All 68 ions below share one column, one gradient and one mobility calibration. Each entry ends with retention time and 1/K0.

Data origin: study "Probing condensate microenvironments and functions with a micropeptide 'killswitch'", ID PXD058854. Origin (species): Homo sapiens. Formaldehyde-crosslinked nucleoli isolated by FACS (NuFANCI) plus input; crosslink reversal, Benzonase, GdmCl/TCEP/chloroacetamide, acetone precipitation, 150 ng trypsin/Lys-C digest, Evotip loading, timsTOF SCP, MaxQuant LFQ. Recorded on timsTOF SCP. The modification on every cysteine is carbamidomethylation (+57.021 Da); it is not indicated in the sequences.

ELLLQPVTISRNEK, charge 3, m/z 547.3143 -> 1/K0 0.848, RT 36.3 min
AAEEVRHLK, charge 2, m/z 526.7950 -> 1/K0 0.879, RT 11.1 min
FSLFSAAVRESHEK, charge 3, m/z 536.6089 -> 1/K0 0.836, RT 32.9 min
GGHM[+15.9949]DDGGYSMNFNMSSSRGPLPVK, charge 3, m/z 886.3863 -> 1/K0 1.061, RT 35.4 min
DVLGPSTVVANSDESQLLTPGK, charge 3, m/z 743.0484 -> 1/K0 0.982, RT 42.6 min
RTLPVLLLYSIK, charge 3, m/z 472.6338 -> 1/K0 0.781, RT 49.6 min
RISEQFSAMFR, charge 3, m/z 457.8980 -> 1/K0 0.757, RT 35.2 min
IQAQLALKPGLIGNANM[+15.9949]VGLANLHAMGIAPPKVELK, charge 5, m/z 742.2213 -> 1/K0 1.020, RT 51.1 min
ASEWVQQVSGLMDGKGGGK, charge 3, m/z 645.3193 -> 1/K0 0.898, RT 40.9 min
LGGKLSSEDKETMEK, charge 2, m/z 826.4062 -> 1/K0 1.076, RT 13.8 min
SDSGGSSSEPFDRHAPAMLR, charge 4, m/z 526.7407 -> 1/K0 0.824, RT 25.7 min
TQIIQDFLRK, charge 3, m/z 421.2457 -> 1/K0 0.711, RT 37.0 min
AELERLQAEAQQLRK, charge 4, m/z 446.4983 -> 1/K0 0.760, RT 29.3 min
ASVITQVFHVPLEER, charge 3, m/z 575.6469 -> 1/K0 0.778, RT 46.0 min
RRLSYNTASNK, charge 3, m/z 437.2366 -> 1/K0 0.779, RT 11.0 min
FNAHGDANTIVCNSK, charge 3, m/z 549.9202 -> 1/K0 0.790, RT 18.0 min
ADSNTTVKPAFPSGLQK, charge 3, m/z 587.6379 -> 1/K0 0.846, RT 27.7 min
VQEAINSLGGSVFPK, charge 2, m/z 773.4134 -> 1/K0 1.046, RT 39.1 min
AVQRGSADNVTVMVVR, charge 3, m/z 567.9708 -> 1/K0 0.865, RT 27.1 min
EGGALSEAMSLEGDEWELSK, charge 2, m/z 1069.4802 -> 1/K0 1.215, RT 47.5 min
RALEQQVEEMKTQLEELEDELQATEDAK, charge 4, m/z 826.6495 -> 1/K0 1.029, RT 58.5 min
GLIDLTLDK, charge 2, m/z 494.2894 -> 1/K0 0.827, RT 42.0 min
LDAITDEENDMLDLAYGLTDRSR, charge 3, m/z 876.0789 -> 1/K0 1.065, RT 57.1 min
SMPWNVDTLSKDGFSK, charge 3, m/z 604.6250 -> 1/K0 0.838, RT 39.7 min
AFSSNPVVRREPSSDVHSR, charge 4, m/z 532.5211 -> 1/K0 0.820, RT 15.8 min
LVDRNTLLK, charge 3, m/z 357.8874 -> 1/K0 0.679, RT 21.2 min
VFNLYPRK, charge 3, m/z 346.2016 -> 1/K0 0.675, RT 26.0 min
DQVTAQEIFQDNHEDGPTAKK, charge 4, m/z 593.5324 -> 1/K0 0.844, RT 27.3 min
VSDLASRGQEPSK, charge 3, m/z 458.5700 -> 1/K0 0.735, RT 12.0 min
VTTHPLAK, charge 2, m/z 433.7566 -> 1/K0 0.815, RT 11.5 min
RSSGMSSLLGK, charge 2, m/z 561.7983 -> 1/K0 0.896, RT 22.7 min
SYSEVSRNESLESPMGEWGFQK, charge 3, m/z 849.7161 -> 1/K0 0.954, RT 39.7 min
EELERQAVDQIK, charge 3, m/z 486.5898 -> 1/K0 0.800, RT 21.6 min
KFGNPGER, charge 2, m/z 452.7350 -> 1/K0 0.813, RT 11.2 min
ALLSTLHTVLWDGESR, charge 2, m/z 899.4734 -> 1/K0 1.168, RT 46.6 min
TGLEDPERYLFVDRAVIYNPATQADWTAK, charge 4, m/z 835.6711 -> 1/K0 1.004, RT 50.5 min
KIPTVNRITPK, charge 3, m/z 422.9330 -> 1/K0 0.774, RT 18.3 min
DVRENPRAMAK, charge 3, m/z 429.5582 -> 1/K0 0.749, RT 11.8 min
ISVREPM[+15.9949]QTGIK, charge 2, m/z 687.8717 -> 1/K0 1.014, RT 18.8 min
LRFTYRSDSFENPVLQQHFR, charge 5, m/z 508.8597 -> 1/K0 0.839, RT 37.5 min
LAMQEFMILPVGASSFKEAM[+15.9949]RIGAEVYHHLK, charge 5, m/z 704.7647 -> 1/K0 0.939, RT 62.3 min
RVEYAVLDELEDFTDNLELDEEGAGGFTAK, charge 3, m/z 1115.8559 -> 1/K0 1.093, RT 62.4 min
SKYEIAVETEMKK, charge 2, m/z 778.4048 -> 1/K0 1.105, RT 22.5 min
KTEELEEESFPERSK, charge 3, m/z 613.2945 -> 1/K0 0.889, RT 18.9 min
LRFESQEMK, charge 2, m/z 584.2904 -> 1/K0 0.938, RT 19.2 min
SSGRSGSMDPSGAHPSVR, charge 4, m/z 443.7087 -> 1/K0 0.801, RT 12.8 min
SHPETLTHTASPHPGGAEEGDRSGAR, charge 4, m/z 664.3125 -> 1/K0 0.973, RT 12.0 min
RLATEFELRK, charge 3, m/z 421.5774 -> 1/K0 0.743, RT 22.3 min
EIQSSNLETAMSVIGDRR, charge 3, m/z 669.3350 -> 1/K0 0.948, RT 40.1 min
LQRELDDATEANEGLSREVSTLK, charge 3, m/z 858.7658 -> 1/K0 1.075, RT 33.6 min
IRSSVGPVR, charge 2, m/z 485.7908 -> 1/K0 0.852, RT 15.2 min
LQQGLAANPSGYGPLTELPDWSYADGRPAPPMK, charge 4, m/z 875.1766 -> 1/K0 1.086, RT 49.5 min
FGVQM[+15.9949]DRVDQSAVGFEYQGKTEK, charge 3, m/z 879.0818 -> 1/K0 1.107, RT 29.6 min
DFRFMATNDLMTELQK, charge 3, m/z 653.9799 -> 1/K0 0.858, RT 49.8 min
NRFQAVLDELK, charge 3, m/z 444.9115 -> 1/K0 0.734, RT 38.9 min
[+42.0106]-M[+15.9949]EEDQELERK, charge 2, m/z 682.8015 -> 1/K0 0.954, RT 15.3 min
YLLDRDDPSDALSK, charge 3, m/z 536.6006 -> 1/K0 0.769, RT 29.4 min
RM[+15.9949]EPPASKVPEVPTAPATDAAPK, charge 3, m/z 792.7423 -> 1/K0 0.958, RT 25.1 min
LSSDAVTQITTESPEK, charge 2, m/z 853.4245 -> 1/K0 1.072, RT 29.1 min
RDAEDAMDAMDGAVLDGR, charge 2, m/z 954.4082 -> 1/K0 1.124, RT 36.4 min
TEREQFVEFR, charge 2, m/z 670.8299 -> 1/K0 0.981, RT 25.8 min
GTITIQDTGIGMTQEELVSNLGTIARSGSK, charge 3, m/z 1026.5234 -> 1/K0 1.158, RT 53.8 min
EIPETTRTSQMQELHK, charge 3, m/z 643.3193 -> 1/K0 0.896, RT 18.9 min
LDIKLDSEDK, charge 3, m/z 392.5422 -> 1/K0 0.719, RT 24.8 min
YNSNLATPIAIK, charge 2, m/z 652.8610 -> 1/K0 0.952, RT 34.2 min
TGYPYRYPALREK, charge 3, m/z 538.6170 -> 1/K0 0.823, RT 22.5 min
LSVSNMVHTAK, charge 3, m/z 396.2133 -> 1/K0 0.710, RT 23.5 min
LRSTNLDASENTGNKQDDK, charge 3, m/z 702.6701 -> 1/K0 0.933, RT 12.2 min